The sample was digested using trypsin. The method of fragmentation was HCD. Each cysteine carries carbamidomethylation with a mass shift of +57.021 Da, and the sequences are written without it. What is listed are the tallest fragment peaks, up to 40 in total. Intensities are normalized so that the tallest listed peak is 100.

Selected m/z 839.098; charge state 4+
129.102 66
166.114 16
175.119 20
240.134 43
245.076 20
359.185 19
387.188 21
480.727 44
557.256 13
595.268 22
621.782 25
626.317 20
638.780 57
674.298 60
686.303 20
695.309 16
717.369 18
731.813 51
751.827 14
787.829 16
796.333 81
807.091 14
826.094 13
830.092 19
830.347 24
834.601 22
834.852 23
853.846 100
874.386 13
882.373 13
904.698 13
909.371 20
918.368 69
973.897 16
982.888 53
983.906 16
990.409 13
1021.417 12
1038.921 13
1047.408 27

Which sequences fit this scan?
EKEKEKEDDEEEEDEDASGGDQDQEERR
P(correct): 0.99

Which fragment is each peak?
166.11 is y2^2 | 175.12 is y1 | 240.13 is b2-H2O | 245.08 is int(ED) | 359.19 is y5^2 | 387.19 is b3 | 480.73 is y7^2 | 557.26 is b9-H2O^2 | 595.27 is y10^2 | 621.78 is b10-H2O^2 | 626.32 is b5-H2O | 638.78 is y11^2 | 674.30 is y12^2 | 686.30 is b11-H2O^2 | 695.31 is b11^2 | 717.37 is y5 | 731.81 is y13^2 | 796.33 is y14^2 | 834.60 is prec-H2O^4 | 834.85 is prec-H2O^4 M+1 | 853.85 is y15^2 | 909.37 is y16-H2O^2 | 918.37 is y16^2 | 982.89 is y17^2 | 1047.41 is y18^2

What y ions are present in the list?
y1, y2, y5, y7, y10, y11, y12, y13, y14, y15, y16, y17 and y18.

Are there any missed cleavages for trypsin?
The sequence shows 4: after K2, K4, K6 and R27.

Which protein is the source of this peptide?
Double-strand-break repair protein rad21 homolog (RAD21, O60216), residues 528 to 555.